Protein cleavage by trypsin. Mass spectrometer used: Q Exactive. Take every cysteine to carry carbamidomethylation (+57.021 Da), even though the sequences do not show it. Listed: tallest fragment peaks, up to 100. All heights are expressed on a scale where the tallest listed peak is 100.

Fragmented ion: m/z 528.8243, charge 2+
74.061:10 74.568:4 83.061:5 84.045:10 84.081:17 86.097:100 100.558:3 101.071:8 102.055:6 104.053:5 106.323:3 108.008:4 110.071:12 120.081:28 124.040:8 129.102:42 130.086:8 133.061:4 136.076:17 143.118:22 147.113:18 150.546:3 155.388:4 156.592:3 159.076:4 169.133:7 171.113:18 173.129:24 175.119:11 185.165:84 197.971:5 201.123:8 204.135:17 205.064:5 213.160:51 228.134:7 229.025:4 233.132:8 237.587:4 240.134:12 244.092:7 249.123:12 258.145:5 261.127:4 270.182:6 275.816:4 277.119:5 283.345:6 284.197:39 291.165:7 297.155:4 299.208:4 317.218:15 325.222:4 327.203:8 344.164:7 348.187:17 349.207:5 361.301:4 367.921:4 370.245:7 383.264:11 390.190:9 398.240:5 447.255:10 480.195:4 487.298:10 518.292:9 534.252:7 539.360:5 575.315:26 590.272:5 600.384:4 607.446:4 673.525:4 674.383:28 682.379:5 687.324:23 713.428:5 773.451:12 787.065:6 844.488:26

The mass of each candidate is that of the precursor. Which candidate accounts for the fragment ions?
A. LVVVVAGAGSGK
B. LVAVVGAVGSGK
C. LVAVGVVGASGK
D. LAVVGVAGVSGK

The answer is LVAVVGAVGSGK, option B. b and y ions matched to peaks: 6 for A, 14 for B, 11 for C and 10 for D.

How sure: 0.99
Assignments:
m/z 147.11: y1
m/z 204.14: y2
m/z 291.17: y3
m/z 348.19: y4
m/z 447.26: y5
m/z 518.29: y6
m/z 575.32: y7
m/z 674.38: y8
m/z 773.45: y9
m/z 844.49: y10
m/z 213.16: b2
m/z 284.20: b3
m/z 383.26: b4
m/z 539.36: b6
m/z 129.10: y1-H2O
m/z 130.09: y1-NH3
m/z 185.17: a2
m/z 143.12: VA-CO internal
m/z 171.11: VA internal
m/z 228.13: VGA internal
m/z 270.18: VAV internal
m/z 327.20: AVVG internal
m/z 84.08: imm. K-NH3
m/z 86.10: imm. L/I